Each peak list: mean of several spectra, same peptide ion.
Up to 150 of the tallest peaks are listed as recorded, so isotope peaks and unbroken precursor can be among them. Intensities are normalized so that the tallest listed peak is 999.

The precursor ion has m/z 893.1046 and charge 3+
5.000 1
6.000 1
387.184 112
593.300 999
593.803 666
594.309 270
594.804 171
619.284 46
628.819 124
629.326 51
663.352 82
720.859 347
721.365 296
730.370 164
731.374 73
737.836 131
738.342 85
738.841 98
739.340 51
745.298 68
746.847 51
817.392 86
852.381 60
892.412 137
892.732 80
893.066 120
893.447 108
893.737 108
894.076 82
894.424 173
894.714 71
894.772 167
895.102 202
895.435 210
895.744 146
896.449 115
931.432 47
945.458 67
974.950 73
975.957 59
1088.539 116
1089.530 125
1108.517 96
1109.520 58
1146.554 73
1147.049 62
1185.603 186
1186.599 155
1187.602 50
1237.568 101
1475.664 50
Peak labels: 387.18 -> b4 | 593.30 -> y11²⁺ | 593.80 -> y11²⁺ 13C | 594.31 -> y11²⁺ 13C2 | 594.80 -> y11²⁺ 13C3 | 628.82 -> y12²⁺ | 629.33 -> y12²⁺ 13C | 663.35 -> y6 | 720.86 -> y14²⁺ | 721.37 -> y14²⁺ 13C | 730.37 -> b7 | 731.37 -> b7 13C | 817.39 -> b8 | 945.46 -> b9 | 1088.54 -> y10 | 1089.53 -> y10 13C | 1108.52 -> b10 | 1109.52 -> b10 13C | 1185.60 -> y11 | 1186.60 -> y11 13C | 1187.60 -> y11 13C2 | 1237.57 -> b11 | 1475.66 -> b14-NH3
Proposed peptides: {"DIASPFVSQYEPSAPPQEASSQLTK": "90%"}
Modified residues: none
Elemental formula: C118H181N29O42
Calculated mass: 2676.2919 Da
Intensity explained: 63%
Bond coverage: 10 of 24
Residues the ladder does not order: D1-S4, P5-V7, P12-S13, P16-A19, S20-K25

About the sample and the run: Taxonomy: Zea mays. Ion dissociation was performed by CID.